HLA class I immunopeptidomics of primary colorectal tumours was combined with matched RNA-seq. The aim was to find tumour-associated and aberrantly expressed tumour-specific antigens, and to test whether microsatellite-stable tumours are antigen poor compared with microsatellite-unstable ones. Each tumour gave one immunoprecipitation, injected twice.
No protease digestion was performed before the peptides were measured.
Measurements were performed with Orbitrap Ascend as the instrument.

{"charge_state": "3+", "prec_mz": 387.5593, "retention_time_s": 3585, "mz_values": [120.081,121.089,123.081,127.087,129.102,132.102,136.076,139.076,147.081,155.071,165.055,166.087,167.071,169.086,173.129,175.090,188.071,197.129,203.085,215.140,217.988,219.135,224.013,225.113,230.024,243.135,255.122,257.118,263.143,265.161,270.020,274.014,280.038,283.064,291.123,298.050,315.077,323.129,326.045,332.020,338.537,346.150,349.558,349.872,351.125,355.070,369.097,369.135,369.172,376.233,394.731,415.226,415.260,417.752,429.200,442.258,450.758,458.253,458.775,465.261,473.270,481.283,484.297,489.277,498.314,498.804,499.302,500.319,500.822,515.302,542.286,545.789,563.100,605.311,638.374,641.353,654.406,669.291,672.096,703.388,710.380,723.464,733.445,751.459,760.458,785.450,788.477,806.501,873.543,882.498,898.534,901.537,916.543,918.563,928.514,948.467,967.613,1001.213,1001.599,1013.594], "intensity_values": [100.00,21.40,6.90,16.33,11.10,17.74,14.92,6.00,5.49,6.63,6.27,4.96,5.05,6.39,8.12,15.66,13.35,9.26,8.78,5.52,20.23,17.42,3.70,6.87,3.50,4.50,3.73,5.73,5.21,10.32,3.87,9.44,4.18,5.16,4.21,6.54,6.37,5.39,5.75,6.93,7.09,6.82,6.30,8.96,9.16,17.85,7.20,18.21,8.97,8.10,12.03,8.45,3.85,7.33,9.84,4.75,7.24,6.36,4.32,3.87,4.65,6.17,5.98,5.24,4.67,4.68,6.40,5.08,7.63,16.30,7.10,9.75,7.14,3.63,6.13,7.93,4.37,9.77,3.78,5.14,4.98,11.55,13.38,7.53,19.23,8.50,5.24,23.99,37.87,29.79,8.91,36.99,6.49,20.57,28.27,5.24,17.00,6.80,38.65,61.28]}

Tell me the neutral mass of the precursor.
M = (m/z − 1.00728) × 3 = 1159.656 Da.

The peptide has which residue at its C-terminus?
Leucine or isoleucine (L/I).

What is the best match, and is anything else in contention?
#1 FPQQRKIML: high

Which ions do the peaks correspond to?
* 120.081 = imm(F)
* 132.102 = y1
* 263.143 = y2
* 338.537 = y8+++
* 376.233 = y3
* 458.775 = y7++
* 638.374 = PQQRK internal
* 751.459 = PQQRKI internal
* 785.450 = b6
* 788.477 = y6
* 898.534 = b7
* 916.543 = y7
* 1013.594 = y8